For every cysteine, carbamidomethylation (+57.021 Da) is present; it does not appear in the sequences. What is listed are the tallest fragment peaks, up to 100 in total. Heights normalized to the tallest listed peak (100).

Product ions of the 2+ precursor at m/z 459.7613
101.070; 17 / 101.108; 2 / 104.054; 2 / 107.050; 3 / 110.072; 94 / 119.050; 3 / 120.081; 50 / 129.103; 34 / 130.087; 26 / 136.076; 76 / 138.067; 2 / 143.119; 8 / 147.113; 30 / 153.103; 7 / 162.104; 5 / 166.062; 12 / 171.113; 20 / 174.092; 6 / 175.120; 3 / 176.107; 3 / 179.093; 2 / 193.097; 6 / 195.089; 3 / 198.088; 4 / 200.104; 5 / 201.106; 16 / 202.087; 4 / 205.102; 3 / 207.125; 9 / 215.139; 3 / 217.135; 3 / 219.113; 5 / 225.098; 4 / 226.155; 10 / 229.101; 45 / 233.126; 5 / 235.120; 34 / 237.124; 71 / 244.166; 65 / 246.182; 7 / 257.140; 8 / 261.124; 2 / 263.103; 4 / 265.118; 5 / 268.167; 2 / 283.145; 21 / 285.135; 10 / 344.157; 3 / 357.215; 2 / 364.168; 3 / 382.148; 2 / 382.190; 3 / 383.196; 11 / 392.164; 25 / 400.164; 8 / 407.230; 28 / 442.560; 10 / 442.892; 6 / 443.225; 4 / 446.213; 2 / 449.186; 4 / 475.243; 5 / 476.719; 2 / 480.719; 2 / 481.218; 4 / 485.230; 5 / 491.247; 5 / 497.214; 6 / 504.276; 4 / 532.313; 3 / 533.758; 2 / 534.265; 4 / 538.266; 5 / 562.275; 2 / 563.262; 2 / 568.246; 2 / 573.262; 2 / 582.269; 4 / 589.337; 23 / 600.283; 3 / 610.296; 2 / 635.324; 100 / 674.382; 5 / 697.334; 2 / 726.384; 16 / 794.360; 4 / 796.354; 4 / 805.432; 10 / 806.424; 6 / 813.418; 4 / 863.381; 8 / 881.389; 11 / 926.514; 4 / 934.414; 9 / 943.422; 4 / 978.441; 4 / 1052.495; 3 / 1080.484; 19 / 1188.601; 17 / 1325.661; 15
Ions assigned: 101.108 immonium K; 104.054 immonium M; 129.103 y1-H2O; 130.087 y1-NH3; 136.076 immonium Y; 143.119 a2; 147.113 y1; 153.103 b2-H2O; 171.113 b2; 226.155 y2-H2O; 244.166 y2; 261.124 y4-NH3^2; 268.167 GIP internal; 392.164 PMY internal; 407.230 y3; 538.266 y4; 635.324 y5; 805.432 y7
Interpretation: IGIPMYPK
Assignment confidence: 0.99
Modifications: none
Share of listed intensity explained: 38%
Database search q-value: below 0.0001
Source protein: Uncharacterized protein (FUT82_16415, A0A0B7GZK3)
Measured neutral mass: 917.508 Da
Order taken from the database: none

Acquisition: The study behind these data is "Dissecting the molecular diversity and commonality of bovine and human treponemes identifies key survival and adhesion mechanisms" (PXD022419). Conditions of this sample: material: cell pellet. The digest was prepared with trypsin. Spectra were acquired on Q Exactive.